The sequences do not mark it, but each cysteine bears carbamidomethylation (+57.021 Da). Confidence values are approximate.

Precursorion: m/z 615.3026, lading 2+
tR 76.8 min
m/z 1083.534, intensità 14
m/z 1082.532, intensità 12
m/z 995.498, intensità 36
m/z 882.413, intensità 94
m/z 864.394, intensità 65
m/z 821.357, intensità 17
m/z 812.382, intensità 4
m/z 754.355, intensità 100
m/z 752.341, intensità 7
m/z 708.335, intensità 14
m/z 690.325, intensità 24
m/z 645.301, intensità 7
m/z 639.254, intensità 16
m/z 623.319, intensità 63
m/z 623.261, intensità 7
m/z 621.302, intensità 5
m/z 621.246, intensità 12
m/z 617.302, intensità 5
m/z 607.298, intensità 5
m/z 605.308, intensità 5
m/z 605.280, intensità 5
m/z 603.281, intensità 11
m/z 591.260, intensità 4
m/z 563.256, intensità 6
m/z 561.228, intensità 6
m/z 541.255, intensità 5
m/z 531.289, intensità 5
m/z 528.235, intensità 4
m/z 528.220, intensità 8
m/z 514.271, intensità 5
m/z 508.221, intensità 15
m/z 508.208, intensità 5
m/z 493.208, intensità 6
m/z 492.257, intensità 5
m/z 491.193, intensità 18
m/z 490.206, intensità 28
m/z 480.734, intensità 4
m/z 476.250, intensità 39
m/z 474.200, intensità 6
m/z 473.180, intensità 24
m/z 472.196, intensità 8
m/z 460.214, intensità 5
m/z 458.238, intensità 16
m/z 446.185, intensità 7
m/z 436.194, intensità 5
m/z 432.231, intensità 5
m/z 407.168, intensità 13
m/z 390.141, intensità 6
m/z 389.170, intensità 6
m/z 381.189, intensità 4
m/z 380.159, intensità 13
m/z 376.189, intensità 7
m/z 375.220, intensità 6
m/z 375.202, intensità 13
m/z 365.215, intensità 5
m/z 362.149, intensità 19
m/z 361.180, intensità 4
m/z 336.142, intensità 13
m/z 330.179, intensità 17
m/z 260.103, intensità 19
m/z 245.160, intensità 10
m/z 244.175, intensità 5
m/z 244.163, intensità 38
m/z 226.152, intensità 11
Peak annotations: 244.163 y2+ +PK, 375.202 y3+ +M, 623.319 y5+ +FT, 882.413 y7+ +QM, 995.498 y8+ +I, 1082.532 y9+ +S, 476.250 b4+, 607.298 b5+ +M, 754.355 b6+ +F, 226.152 y2-H2O+, 605.308 y5-H2O+, 864.394 y7-H2O+, 330.179 b3-H2O+, 458.238 b4-H2O+, 260.103 int QM, 362.149 int MFT-H2O, 380.159 int MFT, 508.221 int QMFT, 1083.534 y9+ M+1
Sequence: FSIQMFTMPK, firm
PTMs: none
Elemental formula: C57H88N12O14S2
Calculated mass: 1228.5984 Da
Intensity explained: 61%
Bond coverage: 8 of 9
Residues the ladder does not order: P9-K10

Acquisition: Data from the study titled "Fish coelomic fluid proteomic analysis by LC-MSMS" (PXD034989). The digestion used trypsin. The mass spectrometer used for acquisition was timsTOF Pro.